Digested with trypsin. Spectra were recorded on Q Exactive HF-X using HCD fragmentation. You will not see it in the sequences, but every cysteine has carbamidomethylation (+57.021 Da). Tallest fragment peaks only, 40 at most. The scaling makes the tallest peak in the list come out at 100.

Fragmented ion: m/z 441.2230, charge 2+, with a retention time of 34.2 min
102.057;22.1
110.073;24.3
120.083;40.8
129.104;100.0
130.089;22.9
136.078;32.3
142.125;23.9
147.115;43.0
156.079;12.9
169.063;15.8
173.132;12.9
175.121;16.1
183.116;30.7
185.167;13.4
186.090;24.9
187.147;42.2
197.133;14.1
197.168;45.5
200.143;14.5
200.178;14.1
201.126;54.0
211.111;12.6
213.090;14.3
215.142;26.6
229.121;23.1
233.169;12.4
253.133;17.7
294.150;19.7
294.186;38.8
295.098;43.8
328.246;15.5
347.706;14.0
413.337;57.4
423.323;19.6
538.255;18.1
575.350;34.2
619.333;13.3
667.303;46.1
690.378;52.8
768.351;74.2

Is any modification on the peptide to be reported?
Modifications to report: none.

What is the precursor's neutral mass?
By the relation M = (m/z − 1.00728) × 2, M is 880.431 Da.

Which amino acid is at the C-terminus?
Lysine, written K.

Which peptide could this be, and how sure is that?
LTEDEFK
Confidence in the match: 0.99

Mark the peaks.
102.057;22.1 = imm. E
110.073;24.3 = none
120.083;40.8 = imm. F
129.104;100.0 = y1-H2O
130.089;22.9 = y1-NH3
136.078;32.3 = none
142.125;23.9 = none
147.115;43.0 = y1
156.079;12.9 = none
169.063;15.8 = none
173.132;12.9 = none
175.121;16.1 = none
183.116;30.7 = none
185.167;13.4 = none
186.090;24.9 = none
187.147;42.2 = a2
197.133;14.1 = b2-H2O
197.168;45.5 = none
200.143;14.5 = none
200.178;14.1 = none
201.126;54.0 = none
211.111;12.6 = none
213.090;14.3 = none
215.142;26.6 = b2
229.121;23.1 = none
233.169;12.4 = none
253.133;17.7 = none
294.150;19.7 = none
294.186;38.8 = y2
295.098;43.8 = none
328.246;15.5 = none
347.706;14.0 = none
413.337;57.4 = none
423.323;19.6 = none
538.255;18.1 = y4
575.350;34.2 = none
619.333;13.3 = none
667.303;46.1 = y5
690.378;52.8 = none
768.351;74.2 = y6

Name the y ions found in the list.
y1, y2, y4, y5 and y6.